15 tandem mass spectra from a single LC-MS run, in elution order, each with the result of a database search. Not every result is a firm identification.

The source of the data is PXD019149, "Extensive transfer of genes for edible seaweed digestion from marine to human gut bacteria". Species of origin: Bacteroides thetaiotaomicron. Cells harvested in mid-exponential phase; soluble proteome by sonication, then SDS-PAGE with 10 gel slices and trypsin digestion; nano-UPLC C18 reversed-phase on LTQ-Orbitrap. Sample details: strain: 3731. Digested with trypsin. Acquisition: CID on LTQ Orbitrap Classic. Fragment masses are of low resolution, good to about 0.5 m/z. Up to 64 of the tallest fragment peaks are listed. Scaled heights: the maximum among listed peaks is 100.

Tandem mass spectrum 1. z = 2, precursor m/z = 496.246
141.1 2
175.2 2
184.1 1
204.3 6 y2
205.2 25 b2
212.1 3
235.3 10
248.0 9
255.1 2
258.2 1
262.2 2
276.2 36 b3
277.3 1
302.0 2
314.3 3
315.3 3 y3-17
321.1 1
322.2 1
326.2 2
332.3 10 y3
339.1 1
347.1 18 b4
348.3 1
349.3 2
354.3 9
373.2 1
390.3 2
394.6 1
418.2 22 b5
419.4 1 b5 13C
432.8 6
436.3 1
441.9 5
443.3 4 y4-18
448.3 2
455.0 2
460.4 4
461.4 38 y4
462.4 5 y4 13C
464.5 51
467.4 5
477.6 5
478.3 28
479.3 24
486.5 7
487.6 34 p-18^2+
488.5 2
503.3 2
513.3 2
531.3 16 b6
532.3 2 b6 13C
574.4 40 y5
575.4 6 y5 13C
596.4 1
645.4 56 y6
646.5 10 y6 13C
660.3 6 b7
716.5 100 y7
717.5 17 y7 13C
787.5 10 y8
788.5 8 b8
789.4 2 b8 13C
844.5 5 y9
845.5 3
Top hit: M[Oxidation]GAAAIEQGK (firm)

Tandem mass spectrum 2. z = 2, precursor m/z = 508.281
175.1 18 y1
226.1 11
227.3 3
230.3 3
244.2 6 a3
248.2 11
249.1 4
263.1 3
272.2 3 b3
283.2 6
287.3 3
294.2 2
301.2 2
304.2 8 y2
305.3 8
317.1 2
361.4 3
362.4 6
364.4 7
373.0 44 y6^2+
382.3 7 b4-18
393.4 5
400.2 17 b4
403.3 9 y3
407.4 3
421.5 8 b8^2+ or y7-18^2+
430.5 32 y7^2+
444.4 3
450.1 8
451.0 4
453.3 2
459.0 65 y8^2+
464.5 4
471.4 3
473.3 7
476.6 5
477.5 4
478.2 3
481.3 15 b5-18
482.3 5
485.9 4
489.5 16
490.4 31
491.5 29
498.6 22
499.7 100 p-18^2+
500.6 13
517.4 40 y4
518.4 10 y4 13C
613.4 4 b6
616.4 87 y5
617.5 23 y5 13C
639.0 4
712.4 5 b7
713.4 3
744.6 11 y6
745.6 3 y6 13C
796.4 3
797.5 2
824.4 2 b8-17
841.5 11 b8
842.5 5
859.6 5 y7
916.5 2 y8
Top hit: VGDKVNVER (firm)

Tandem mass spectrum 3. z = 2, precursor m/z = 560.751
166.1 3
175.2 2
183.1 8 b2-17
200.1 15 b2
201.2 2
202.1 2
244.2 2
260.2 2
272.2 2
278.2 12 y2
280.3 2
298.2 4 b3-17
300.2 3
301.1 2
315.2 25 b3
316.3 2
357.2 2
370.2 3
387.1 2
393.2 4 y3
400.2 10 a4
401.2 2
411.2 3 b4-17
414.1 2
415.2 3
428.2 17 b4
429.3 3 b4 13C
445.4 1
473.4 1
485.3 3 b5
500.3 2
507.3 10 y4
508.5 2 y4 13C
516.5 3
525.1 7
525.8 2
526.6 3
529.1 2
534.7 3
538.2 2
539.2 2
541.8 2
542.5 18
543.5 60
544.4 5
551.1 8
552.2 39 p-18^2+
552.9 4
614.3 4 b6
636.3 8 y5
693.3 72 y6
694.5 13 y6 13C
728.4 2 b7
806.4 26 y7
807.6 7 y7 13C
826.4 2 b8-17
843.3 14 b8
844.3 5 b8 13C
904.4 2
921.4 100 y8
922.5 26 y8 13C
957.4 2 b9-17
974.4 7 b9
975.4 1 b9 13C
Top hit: AQDLGENDMK (firm)

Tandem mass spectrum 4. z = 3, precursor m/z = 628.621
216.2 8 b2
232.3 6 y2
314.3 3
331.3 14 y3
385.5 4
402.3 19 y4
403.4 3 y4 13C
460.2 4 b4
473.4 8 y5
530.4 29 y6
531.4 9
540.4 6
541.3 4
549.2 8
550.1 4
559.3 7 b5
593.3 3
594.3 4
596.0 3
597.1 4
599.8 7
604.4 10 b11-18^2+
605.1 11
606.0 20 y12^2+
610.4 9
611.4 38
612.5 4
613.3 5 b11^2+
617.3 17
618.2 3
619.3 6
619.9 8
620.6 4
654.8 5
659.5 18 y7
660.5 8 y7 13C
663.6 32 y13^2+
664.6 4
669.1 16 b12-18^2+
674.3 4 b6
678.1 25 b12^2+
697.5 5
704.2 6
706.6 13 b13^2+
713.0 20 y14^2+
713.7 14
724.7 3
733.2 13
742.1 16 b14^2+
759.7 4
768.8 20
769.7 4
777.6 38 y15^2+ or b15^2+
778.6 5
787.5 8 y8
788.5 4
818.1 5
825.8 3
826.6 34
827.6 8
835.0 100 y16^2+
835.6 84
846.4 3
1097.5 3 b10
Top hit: SQDEVDNHATQEGAAVGR (firm)

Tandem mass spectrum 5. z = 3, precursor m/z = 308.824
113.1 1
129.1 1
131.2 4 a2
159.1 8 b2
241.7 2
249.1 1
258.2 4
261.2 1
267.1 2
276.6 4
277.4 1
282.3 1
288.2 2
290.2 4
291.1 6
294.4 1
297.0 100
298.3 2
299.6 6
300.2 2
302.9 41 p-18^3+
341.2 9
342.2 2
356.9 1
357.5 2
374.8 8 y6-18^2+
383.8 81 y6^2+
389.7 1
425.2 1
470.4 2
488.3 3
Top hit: GTFHTSFK (good)

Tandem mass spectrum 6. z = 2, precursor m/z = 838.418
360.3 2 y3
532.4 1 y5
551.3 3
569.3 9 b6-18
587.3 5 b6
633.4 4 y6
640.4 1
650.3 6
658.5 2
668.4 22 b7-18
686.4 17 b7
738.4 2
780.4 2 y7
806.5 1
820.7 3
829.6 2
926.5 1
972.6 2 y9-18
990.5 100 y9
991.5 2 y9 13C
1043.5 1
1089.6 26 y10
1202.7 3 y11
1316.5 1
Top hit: VTEGSIVPLM[Oxidation]TGDGQR (firm)

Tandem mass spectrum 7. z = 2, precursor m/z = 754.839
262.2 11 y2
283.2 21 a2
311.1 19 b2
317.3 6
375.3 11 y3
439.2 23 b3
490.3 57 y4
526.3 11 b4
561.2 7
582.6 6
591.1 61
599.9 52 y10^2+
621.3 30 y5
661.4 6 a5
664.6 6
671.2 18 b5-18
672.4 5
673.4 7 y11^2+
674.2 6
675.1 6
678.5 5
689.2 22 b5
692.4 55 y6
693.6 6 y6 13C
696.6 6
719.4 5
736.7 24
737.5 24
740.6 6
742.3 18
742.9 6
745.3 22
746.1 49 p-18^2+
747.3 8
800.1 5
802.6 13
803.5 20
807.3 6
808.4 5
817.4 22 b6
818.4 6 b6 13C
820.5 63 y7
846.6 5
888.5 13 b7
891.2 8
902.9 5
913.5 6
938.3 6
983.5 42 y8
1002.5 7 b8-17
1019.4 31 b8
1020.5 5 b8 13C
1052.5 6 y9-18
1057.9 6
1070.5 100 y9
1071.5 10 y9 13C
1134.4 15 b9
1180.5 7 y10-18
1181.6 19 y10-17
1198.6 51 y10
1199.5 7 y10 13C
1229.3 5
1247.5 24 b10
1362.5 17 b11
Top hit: YFQSYQAMDIDK (firm)

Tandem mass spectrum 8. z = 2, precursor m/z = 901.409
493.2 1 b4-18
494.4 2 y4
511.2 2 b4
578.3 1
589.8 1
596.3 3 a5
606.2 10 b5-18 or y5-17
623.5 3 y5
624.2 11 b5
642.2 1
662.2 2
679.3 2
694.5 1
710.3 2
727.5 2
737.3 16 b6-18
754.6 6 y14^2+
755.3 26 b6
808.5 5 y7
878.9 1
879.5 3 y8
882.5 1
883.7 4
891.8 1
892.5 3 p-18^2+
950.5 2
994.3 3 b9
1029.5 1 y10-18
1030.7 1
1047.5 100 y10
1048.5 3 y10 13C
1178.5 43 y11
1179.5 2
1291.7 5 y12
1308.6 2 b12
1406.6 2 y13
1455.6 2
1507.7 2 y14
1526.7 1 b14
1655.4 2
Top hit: YMTDIMPAANAEFAEK (firm)

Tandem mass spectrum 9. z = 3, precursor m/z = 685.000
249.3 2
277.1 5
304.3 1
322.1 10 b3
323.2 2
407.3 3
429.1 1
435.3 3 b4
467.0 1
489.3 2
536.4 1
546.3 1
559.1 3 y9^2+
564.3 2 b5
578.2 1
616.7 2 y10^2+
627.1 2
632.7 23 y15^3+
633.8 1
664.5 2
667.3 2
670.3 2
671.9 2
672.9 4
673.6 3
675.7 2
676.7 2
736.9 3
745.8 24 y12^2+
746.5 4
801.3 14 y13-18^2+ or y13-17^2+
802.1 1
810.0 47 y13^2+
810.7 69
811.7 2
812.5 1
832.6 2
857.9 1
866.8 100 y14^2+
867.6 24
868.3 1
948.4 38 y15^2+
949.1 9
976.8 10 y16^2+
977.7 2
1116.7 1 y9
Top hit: TGYIEEEDIATLNDWRK (firm)

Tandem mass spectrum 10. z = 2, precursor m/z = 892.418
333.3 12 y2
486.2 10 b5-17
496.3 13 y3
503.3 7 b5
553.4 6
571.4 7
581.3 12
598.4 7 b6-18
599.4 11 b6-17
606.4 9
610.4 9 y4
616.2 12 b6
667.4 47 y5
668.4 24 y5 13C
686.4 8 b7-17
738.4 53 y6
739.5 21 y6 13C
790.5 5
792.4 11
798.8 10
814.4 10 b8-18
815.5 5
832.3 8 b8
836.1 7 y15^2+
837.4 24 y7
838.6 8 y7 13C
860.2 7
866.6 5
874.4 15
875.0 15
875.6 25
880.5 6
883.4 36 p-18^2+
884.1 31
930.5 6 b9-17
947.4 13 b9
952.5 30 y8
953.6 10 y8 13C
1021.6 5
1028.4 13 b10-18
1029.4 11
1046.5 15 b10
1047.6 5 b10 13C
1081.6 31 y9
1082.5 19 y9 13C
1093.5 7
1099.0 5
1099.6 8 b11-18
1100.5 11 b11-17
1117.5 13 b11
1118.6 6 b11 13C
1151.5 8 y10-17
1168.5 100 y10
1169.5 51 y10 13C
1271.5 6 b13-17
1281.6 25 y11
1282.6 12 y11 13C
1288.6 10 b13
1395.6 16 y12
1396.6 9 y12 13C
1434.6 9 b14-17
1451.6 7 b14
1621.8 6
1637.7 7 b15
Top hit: IGSMNLSEDVAGNYWK (firm)

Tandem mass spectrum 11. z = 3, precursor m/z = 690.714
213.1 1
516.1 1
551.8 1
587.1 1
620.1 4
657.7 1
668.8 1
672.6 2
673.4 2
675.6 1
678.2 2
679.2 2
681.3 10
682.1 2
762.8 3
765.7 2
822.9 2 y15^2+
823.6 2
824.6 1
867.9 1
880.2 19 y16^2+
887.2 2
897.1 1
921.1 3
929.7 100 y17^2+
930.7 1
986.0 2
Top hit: VIVNDDLEAAKAETLEVIK (firm)

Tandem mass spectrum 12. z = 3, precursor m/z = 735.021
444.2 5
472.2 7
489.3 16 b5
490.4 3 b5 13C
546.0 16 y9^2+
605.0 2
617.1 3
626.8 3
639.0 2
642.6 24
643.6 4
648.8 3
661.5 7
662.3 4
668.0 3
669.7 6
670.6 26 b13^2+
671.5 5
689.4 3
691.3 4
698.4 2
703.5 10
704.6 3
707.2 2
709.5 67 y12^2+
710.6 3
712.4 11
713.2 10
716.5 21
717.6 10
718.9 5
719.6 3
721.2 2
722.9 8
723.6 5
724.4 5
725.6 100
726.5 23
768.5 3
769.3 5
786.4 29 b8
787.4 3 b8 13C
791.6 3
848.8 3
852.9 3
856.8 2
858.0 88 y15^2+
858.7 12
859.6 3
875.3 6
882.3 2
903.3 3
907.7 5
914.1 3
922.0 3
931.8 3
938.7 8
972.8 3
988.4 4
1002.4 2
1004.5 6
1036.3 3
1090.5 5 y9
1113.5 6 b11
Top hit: GFNAVPTVPMVPESQLDDMR (tentative)

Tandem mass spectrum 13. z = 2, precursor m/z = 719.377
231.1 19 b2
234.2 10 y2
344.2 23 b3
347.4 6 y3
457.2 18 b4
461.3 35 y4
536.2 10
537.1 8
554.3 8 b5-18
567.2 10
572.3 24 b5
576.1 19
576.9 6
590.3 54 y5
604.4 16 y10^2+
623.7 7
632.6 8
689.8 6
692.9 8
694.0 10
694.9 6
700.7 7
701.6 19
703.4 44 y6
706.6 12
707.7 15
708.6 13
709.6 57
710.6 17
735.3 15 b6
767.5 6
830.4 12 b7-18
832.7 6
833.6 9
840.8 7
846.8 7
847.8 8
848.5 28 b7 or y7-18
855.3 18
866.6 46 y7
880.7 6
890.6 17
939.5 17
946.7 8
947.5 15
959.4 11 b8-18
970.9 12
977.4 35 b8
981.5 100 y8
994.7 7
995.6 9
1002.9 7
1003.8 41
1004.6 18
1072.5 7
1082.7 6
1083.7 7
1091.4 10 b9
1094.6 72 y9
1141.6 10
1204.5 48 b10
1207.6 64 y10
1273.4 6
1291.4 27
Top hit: TEILDYIENISK (firm)

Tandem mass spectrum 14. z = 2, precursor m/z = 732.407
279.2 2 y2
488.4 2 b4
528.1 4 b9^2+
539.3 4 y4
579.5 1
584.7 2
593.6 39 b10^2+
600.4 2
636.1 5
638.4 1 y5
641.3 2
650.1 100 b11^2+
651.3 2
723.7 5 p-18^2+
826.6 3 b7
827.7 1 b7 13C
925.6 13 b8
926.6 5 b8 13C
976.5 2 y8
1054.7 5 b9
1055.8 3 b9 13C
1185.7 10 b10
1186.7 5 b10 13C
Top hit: AFLRPQLVEMLF (firm)

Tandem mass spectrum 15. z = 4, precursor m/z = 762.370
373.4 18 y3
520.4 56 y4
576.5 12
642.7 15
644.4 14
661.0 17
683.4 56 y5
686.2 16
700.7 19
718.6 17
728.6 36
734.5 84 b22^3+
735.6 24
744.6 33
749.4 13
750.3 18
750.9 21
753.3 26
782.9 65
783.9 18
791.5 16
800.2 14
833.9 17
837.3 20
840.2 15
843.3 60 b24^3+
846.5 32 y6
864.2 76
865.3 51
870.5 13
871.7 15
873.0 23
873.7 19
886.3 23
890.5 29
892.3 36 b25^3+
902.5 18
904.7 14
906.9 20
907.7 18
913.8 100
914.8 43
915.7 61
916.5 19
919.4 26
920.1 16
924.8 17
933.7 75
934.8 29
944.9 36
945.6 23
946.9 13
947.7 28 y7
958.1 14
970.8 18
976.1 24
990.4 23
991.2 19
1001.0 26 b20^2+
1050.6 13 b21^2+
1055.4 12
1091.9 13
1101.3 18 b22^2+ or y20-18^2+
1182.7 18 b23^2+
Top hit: FDGEHGGKPDYDGILGATLGVTYYFPTR (good)